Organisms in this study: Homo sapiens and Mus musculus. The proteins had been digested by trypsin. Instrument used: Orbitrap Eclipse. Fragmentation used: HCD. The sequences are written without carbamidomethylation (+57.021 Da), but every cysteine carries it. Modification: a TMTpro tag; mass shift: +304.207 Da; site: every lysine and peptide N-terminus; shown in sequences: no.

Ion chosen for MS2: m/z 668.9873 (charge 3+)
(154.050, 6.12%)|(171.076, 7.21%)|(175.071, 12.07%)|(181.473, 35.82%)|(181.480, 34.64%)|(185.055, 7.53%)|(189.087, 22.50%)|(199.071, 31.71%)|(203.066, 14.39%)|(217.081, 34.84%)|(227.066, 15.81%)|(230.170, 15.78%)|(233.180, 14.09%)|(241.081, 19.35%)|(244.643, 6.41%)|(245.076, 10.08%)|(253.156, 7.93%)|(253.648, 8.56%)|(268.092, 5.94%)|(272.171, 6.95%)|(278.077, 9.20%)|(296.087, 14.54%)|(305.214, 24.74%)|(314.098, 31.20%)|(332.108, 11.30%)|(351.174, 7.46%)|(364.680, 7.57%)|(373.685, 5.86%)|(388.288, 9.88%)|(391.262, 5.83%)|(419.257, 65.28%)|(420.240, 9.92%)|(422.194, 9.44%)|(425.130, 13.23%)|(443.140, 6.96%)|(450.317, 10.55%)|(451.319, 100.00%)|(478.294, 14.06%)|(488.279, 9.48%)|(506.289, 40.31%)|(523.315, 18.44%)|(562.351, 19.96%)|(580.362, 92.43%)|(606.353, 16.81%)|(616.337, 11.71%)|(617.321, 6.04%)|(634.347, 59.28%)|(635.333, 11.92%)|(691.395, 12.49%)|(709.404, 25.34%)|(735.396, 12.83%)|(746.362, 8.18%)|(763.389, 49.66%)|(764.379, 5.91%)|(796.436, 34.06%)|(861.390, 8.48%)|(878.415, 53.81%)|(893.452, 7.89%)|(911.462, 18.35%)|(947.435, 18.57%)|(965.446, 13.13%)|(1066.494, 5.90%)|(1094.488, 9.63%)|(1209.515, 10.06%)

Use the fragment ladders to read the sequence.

For precursor m/z 668.9873 and charge 3+: neutral mass 2003.940 Da.

Reading from the C-terminal end, the y series starts at water plus a proton (19.018):
y1 451.319: +432.301 = K(+304.21)
y2 580.362: +129.043 = E
y3 709.404: +129.042 = E
y4 796.436: +87.032 = S
y5 911.462: +115.026 = D
End of the y ladder to MH+: 1093.49 = an unread stretch

Start at 1.007 (a proton) and follow the b series from the N-terminus:
b1 419.257: +418.250 = N with the terminal +304.21
b2 506.289: +87.032 = S
b3 634.347: +128.058 = Q
b4 763.389: +129.042 = E
b5 878.415: +115.026 = D
b6 965.446: +87.031 = S
b7 1094.488: +129.042 = E
b8 1209.515: +115.027 = D

Record: peptide NSQEDSEDSEEK, matched; mass 2003.942 Da, calculated.

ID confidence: 0.99
Fragment annotation:
175.07  internal DS-CO
185.06  internal DS-H2O
189.09  internal SE-CO
199.07  internal SE-H2O
203.07  internal DS
217.08  internal SE
227.07  internal ED-H2O
245.08  internal ED
305.21  whole tag
314.10  internal EDS-H2O
332.11  internal EDS
391.26  a1
419.26  b1
451.32  y1
478.29  a2
488.28  b2-H2O
506.29  b2
562.35  y2-H2O
580.36  y2
606.35  a3
616.34  b3-H2O
617.32  b3-NH3
634.35  b3
691.40  y3-H2O
709.40  y3
735.40  a4
746.36  b4-NH3
763.39  b4
796.44  y4
861.39  b5-NH3
878.42  b5
893.45  y5-H2O
911.46  y5
947.44  b6-H2O
965.45  b6
1066.49  a7
1094.49  b7
1209.52  b8